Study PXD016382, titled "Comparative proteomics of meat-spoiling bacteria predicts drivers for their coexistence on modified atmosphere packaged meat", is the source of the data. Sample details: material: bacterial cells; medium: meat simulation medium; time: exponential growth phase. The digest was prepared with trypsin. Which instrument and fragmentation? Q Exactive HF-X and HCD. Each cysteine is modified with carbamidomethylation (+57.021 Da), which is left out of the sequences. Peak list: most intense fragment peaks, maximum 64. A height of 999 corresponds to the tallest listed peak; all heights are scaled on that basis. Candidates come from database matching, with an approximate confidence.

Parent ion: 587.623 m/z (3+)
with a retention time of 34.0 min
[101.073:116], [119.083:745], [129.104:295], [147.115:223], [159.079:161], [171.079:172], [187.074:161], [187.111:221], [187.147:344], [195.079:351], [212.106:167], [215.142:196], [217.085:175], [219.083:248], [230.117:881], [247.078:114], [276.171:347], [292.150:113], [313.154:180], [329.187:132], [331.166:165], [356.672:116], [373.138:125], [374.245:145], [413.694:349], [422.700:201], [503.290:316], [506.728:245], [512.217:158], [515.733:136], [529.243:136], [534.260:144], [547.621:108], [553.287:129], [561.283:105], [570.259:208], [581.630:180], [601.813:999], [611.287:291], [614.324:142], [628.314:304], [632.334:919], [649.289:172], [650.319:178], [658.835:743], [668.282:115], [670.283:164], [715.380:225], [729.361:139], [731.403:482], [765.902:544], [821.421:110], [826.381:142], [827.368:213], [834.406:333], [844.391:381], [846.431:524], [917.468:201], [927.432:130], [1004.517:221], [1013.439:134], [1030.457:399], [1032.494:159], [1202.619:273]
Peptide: QDREVTDADVEENIK
Estimated probability: 99%
Theoretical neutral mass: 1759.8224 Da; Matched intensity: 41%; Protein match: Trigger factor (tig, A0A4R9CHU2); Protein positions: 129-143; Taxon: Carnobacterium divergens; Neutral mass: 1759.847 Da
Fragment assignments:
[101.073:116] (a1), [119.083:745] (unknown), [129.104:295] (y1-H2O), [147.115:223] (y1), [159.079:161] (unknown), [171.079:172] (unknown), [187.074:161] (unknown), [187.111:221] (unknown), [187.147:344] (unknown), [195.079:351] (unknown), [212.106:167] (unknown), [215.142:196] (unknown), [217.085:175] (unknown), [219.083:248] (unknown), [230.117:881] (unknown), [247.078:114] (unknown), [276.171:347] (unknown), [292.150:113] (unknown), [313.154:180] (unknown), [329.187:132] (unknown), [331.166:165] (unknown), [356.672:116] (b6-NH3++), [373.138:125] (internal-EEN), [374.245:145] (y3), [413.694:349] (b7-H2O++), [422.700:201] (b7++), [503.290:316] (y4), [506.728:245] (b9-H2O++), [512.217:158] (b4-NH3), [515.733:136] (b9++), [529.243:136] (b4), [534.260:144] (unknown), [547.621:108] (unknown), [553.287:129] (unknown), [561.283:105] (unknown), [570.259:208] (unknown), [581.630:180] (unknown), [601.813:999] (unknown), [611.287:291] (b5-NH3), [614.324:142] (y5-H2O), [628.314:304] (b5), [632.334:919] (y5), [649.289:172] (unknown), [650.319:178] (unknown), [658.835:743] (unknown), [668.282:115] (unknown), [670.283:164] (unknown), [715.380:225] (unknown), [729.361:139] (b6), [731.403:482] (y6), [765.902:544] (unknown), [821.421:110] (unknown), [826.381:142] (b7-H2O), [827.368:213] (b7-NH3), [834.406:333] (unknown), [844.391:381] (b7), [846.431:524] (y7), [917.468:201] (y8), [927.432:130] (unknown), [1004.517:221] (unknown), [1013.439:134] (b9-NH3), [1030.457:399] (b9), [1032.494:159] (y9), [1202.619:273] (unknown)